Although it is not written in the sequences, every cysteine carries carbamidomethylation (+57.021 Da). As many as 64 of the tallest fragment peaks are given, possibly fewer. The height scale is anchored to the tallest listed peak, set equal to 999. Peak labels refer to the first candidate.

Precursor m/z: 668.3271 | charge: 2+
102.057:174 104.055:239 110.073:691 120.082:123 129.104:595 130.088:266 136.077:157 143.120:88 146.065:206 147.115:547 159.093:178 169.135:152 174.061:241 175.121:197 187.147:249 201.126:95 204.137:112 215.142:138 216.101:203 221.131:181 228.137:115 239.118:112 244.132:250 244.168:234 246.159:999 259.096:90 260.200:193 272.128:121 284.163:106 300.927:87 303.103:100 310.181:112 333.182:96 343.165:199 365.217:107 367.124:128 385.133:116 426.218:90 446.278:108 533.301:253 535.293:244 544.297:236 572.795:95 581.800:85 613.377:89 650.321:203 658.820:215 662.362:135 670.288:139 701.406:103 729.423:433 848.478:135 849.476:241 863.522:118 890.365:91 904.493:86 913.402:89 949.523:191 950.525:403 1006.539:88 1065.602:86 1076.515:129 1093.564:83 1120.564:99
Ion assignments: 147.115: y(1)+ +K; 260.200: y(2)+ +L; 446.278: y(3)+ +W; 662.362: y(5)+ +SE; 904.493: y(7)+ +NK; 581.800: y(9)++ +EE; 174.061: b(1)+ +(ac)-M; 303.103: b(2)+ +E; 890.365: b(7)+; 129.104: y(1)-H2O+; 130.088: y(1)-NH3+; 572.795: y(9)-H2O++; 146.065: a(1)+; 102.057: immonium E; 104.055: immonium M; 159.093: immonium W
Candidate: (ac)-MEENKSEWLK
Estimated confidence: high
Alternative assignments: n/a
Modifications: acetylation on the N-terminus
Elemental formula: C58H90N14O20S
Precursor mass error: +16.5 ppm
Intensity explained: 27%
Cleavages seen: 7 of 9
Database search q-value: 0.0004
Protein match: ABC transporter ATP-binding protein (RAK27_05745, A0AAW9K797)
Location: 1-10
Further peaks fit a co-eluting peptide: CSHTFNLLDAR [z=2] - 175.121: y(1)+; 246.159: y(2)+; 385.133: b(3)+; 701.406: y(6)+; 848.478: y(7)+; 949.523: y(8)+

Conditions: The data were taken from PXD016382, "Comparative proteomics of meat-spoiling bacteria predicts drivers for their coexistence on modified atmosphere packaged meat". Conditions of this sample: material: bacterial cells; medium: meat simulation medium; time: exponential growth phase. The peptides come from proteins digested with trypsin. Measured on Q Exactive HF-X (HCD).